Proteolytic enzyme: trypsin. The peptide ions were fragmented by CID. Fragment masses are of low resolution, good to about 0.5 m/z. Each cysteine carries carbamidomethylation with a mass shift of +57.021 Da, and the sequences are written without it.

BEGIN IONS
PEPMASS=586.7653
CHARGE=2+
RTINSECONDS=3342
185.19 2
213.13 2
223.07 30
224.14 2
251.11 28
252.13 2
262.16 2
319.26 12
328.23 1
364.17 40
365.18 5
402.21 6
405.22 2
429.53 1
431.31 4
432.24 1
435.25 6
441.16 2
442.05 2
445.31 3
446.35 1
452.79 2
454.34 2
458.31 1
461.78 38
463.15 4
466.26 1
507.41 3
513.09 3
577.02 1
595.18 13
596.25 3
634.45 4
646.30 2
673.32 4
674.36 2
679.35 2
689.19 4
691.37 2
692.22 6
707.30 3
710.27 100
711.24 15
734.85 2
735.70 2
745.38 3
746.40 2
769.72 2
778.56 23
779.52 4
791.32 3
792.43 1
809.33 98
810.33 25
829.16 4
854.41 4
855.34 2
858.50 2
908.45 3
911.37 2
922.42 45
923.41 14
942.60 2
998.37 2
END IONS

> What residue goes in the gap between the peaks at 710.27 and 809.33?
Difference 99.06, in line with valine (V) (residue mass 99.07).

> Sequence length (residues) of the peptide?
Residues: 10.

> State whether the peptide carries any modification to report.
Yes, the following: oxidation on M7.

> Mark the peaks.
262.16 y2; 319.26 y3; 595.18 y5; 710.27 y6; 809.33 y7; 922.42 y8; 461.78 y8++; 251.11 b2; 364.17 b3; 463.15 b4; 707.30 b6; 854.41 b7; 911.37 b8; 998.37 b9; 692.22 y6-H2O; 791.32 y7-H2O; 445.31 b4-H2O; 223.07 a2; 435.25 a4; 679.35 a6; 365.18 b3 13C; 596.25 y5 13C; 711.24 y6 13C; 792.43 y7-H2O 13C; 810.33 y7 13C; 855.34 b7 13C; 923.41 y8 13C

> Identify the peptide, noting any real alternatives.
{"SYIVDEM[Oxidation]GSR": "99%"}

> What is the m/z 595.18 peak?
m/z 595.18 is identified as y5, representing the last 5 residues (EMGSR), charge 1+.

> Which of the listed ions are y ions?
y2, y3, y5, y6, y7 and y8.

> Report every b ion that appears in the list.
b2, b3, b4, b6, b7, b8 and b9.